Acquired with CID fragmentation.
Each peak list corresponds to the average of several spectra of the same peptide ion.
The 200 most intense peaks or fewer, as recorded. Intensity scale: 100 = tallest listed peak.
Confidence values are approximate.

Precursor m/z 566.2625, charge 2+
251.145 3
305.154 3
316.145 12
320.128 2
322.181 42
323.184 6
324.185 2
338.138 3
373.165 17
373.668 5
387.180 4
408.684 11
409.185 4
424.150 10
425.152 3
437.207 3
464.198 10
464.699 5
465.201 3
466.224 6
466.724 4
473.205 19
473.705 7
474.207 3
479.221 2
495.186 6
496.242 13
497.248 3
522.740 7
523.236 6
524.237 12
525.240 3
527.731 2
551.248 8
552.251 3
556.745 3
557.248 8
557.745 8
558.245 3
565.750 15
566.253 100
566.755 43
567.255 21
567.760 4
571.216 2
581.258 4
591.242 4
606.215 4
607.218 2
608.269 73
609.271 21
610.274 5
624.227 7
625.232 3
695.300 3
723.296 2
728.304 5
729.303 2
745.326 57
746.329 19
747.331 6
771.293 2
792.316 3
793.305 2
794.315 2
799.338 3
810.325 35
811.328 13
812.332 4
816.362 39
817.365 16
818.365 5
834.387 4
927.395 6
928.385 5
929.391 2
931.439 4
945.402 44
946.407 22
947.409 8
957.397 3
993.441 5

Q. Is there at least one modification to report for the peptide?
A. No, none.

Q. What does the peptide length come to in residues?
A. The peptide is 10 residues long.

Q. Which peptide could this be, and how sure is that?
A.
1) SVEAHGNDFR: very strong, 99%

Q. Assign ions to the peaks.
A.
- y2, 322.181
- y3, 437.207
- y4, 551.248
- y5, 608.269
- y6, 745.326
- y6^2, 373.165
- y7, 816.362
- y7^2, 408.684
- y8, 945.402
- y8^2, 473.205
- y9^2, 522.740
- b3, 316.145
- b4, 387.180
- b5, 524.237
- b6, 581.258
- b7, 695.300
- b8, 810.325
- b9, 957.397
- y2-17, 305.154
- y5-17, 591.242
- y6-17, 728.304
- y7-17, 799.338
- y8-18, 927.395
- y8-17, 928.385
- y8-18^2, 464.198
- b8-18, 792.316
- b8-17, 793.305
- a5, 496.242
- a9, 929.391
- parent-18^2, 557.248
- parent^2, 566.253
- EAH-18 internal, 320.128
- EAH internal, 338.138
- HGND internal, 424.150
- y2 iso1, 323.184
- y2 iso2, 324.185
- y6^2 iso1, 373.668
- y7^2 iso1, 409.185
- HGND internal iso1, 425.152
- y8-18^2 iso1, 464.699
- y8-18^2 iso2, 465.201
- y8^2 iso1, 473.705
- y8^2 iso2, 474.207
- a5 iso1, 497.248
- y9^2 iso1, 523.236
- b5 iso1, 525.240
- y4 iso1, 552.251
- parent-18^2 iso1, 557.745
- parent-18^2 iso2, 558.245
- parent^2 iso1, 566.755
- parent^2 iso2, 567.255
- parent^2 iso3, 567.760
- y5 iso1, 609.271
- y5 iso2, 610.274
- y6-17 iso1, 729.303
- y6 iso1, 746.329
- y6 iso2, 747.331
- b8 iso1, 811.328
- b8 iso2, 812.332
- y7 iso1, 817.365
- y7 iso2, 818.365
- y8 iso1, 946.407
- y8 iso2, 947.409